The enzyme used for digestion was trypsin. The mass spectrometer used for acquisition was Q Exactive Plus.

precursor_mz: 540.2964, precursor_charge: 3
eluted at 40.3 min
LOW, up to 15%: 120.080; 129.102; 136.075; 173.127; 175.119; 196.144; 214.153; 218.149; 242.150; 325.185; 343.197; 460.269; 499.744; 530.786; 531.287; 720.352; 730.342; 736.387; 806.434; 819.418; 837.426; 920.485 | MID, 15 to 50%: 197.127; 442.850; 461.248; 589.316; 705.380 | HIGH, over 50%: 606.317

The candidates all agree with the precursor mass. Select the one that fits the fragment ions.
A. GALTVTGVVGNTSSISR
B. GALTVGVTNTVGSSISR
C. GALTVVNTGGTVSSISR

(B)
Count the b and y ions that match: 5 for A, 8 for B and 5 for C.

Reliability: 99%
Assignments: 606.317 = y6 | 589.316 = y12²⁺ | 705.380 = y7 | 531.287 = y5-H2O | 214.153 = a3 | 175.119 = y1 | 325.185 = b4-H2O | 920.485 = y9 | 806.434 = y8 | 343.197 = b4 | 242.150 = b3